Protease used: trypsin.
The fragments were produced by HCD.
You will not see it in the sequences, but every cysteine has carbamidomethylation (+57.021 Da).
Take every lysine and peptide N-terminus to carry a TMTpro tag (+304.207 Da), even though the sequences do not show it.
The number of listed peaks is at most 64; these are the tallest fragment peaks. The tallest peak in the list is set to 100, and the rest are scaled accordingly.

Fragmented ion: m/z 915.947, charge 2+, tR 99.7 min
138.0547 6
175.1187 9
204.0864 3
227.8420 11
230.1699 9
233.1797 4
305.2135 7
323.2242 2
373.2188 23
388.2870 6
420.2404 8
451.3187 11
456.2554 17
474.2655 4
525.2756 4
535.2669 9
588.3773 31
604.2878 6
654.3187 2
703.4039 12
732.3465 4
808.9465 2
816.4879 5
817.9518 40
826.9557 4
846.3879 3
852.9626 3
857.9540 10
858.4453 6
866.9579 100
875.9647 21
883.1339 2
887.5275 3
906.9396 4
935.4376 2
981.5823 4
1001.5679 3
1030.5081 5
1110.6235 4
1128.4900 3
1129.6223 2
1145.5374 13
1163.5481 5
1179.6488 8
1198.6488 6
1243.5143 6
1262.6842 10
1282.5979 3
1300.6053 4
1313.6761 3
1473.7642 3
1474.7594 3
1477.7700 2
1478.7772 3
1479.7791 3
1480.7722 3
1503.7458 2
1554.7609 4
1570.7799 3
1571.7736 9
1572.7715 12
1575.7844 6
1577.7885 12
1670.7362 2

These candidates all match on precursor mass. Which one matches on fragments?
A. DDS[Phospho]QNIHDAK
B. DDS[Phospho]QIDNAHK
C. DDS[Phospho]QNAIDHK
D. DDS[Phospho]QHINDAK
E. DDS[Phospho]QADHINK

C

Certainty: very strong
Annotation:
305.2135 cleaved tag
420.2404 b1
451.3187 y1
535.2669 b2
588.3773 y2
604.2878 b3-H3PO4
703.4039 y3
732.3465 b4-H3PO4
816.4879 y4
846.3879 b5-H3PO4
866.9579 parent-H3PO4 2+
887.5275 y5
906.9396 parent-H2O 2+
1001.5679 y6
1030.5081 b7-H3PO4
1128.4900 b7
1129.6223 y7
1145.5374 b8-H3PO4
1198.6488 y8-H3PO4
1243.5143 b8
1282.5979 b9-H3PO4
1313.6761 y9-H3PO4